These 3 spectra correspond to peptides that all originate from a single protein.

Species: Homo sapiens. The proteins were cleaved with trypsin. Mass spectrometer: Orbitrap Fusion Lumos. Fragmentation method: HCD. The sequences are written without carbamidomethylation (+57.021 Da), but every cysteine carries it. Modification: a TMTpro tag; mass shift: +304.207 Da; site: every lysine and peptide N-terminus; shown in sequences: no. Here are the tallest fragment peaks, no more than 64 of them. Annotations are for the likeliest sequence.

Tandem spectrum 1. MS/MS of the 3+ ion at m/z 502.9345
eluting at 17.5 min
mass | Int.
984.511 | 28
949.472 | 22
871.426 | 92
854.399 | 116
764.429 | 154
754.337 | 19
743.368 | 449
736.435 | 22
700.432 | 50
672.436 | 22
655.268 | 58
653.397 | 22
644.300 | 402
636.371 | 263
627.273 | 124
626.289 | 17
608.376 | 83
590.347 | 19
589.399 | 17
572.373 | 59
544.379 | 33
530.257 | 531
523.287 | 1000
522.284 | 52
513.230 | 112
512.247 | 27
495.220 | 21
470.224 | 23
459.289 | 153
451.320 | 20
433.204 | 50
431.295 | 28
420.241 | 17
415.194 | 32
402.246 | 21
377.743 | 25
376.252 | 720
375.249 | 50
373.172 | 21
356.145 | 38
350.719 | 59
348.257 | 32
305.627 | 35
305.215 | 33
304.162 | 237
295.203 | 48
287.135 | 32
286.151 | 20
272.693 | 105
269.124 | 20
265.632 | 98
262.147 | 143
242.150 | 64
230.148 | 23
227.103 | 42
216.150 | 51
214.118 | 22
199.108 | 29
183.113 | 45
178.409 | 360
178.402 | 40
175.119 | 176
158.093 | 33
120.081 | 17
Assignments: y1 175.119, y2 304.162, y3 433.204, y4 530.257, y4²⁺ 265.632, y5 644.300, y6 743.368, y7 871.426, y8 984.511, b1 376.252, b2 523.287, b3 636.371, b4 764.429, y1-NH3 158.093, y2-H2O 286.151, y2-NH3 287.135, y3-H2O 415.194, y4-H2O 512.247, y4-NH3 513.230, y5-H2O 626.289, y5-NH3 627.273, y7-NH3 854.399, b2-CH4SO 459.289, b3-CH4SO 572.373, b4-CH4SO 700.432, a1 348.257, a3 608.376, a4 736.435, internal PE-CO 199.108, internal VN 214.118, internal PE 227.103, internal LQ 242.150, internal PEE 356.145, cleaved tag 305.215
Top hit: AM(ox)LQVNPEER [high, 99%]

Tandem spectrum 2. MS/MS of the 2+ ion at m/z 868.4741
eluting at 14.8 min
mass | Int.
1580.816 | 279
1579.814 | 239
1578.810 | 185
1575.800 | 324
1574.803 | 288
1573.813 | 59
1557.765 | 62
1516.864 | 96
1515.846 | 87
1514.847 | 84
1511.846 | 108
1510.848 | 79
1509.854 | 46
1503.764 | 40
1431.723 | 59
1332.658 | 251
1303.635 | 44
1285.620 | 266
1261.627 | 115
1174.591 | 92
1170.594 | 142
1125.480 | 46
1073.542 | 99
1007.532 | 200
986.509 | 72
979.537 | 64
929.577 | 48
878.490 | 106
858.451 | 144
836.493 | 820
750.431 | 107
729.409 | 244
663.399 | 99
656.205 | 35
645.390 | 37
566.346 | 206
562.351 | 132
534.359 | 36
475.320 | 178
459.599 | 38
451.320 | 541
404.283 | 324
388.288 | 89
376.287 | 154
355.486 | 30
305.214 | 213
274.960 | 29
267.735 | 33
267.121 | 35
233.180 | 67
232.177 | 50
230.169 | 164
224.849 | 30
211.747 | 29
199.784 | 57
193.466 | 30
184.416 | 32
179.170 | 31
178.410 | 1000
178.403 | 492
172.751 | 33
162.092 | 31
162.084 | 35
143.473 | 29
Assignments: y1 451.320, y2 566.346, y3 729.409, y4 858.451, y5 986.509, y6 1073.542, y7 1174.591, y8 1261.627, y9 1332.658, b1 404.283, b2 475.320, b3 562.351, b4 663.399, b5 750.431, b6 878.490, b7 1007.532, b8 1170.594, b9 1285.620, b4-H2O 645.390, a1 376.287, a3 534.359, a7 979.537, cleaved tag 305.214
Top hit: VASTSQEYDK [high, 99%]

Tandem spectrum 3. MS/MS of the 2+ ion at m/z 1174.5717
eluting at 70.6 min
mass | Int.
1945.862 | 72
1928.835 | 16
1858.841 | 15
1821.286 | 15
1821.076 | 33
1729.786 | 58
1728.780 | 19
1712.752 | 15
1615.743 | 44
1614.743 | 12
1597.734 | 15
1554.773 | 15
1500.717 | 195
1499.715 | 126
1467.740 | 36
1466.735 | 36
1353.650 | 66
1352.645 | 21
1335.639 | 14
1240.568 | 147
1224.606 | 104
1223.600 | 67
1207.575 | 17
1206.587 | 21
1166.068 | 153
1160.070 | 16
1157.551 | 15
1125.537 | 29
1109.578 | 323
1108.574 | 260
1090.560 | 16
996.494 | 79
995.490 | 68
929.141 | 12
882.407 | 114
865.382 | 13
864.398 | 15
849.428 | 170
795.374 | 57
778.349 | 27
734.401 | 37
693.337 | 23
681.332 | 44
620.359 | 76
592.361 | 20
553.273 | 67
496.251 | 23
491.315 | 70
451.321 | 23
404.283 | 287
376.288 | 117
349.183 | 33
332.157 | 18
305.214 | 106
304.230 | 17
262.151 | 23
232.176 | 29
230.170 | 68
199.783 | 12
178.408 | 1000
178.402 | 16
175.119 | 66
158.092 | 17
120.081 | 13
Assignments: y1 175.119, y2 262.151, y3 349.183, y4 496.251, y5 553.273, y6 681.332, y7 795.374, y8 882.407, y9 995.490, y10 1108.574, y11 1223.600, y12 1352.645, y13 1499.715, y14 1614.743, y15 1728.780, b1 404.283, b2 491.315, b3 620.359, b4 734.401, b5 849.428, b6 996.494, b7 1125.537, b8 1240.568, b9 1353.650, b10 1466.735, y1-NH3 158.092, y3-NH3 332.157, y7-NH3 778.349, y8-H2O 864.398, y8-NH3 865.382, y10-H2O 1090.560, b9-H2O 1335.639, a1 376.288, a3 592.361, precursor-NH3²⁺ 1166.068, immonium F 120.081, cleaved tag 305.214, y10+i 1109.578, b10+i 1467.740, y13+i 1500.717
Top hit: VSENDFEDLLSNQGFSSR [high, 99%]

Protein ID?
Cyclin-G-associated kinase (GAK, O14976).

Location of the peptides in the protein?
AMLQVNPEER (294-303), VASTSQEYDK (608-617), VSENDFEDLLSNQGFSSR (1175-1192).

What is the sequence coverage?
38 of 1311 residues; coverage 3%.